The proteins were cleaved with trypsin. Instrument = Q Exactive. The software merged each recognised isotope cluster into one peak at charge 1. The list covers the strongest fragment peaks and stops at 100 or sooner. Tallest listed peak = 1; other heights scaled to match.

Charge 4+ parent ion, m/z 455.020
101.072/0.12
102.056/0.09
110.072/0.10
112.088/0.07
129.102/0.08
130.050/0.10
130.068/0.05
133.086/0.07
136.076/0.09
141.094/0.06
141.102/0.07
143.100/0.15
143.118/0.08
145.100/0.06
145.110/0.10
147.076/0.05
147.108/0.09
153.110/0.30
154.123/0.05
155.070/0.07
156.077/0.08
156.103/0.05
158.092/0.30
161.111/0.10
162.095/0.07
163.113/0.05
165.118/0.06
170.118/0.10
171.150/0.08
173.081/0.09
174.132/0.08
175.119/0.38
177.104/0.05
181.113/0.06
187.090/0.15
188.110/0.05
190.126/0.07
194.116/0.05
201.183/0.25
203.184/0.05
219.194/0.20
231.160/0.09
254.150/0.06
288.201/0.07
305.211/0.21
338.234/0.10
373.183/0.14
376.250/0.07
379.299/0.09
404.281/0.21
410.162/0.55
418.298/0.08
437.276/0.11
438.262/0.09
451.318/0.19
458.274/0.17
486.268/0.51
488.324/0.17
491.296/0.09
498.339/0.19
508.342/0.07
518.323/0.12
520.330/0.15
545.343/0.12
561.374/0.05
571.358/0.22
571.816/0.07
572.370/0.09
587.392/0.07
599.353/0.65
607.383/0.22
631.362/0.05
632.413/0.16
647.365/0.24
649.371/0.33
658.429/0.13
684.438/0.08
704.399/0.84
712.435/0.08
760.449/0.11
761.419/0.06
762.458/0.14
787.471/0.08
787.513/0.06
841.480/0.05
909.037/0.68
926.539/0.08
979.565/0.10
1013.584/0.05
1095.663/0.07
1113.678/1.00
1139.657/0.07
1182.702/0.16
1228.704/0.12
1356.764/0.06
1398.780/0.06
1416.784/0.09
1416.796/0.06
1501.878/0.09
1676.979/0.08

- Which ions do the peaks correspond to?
  y1	175.119
y2	288.201
y4	488.324
y5	587.392
y6	658.429
y7	787.471
y10	1113.678
y11	1228.704
y12	1356.764
b1++	231.160
b3	704.399
b4	761.419
b10	1416.784
y1-NH3	158.092
y8-NH3	926.539
y10-H2O	1095.663
b2-H2O	571.358
b6-NH3	1013.584
b7-NH3++	571.816
b10-H2O	1398.780
a2	561.374
parent++	909.037
Imm-Q	101.072
Imm-E	102.056
Imm-R-NH3	112.088
cleaved tag	305.211

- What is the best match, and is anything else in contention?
  [iTRAQ8plex]-RQN[Deamidated]GIREAVSLLR, 98%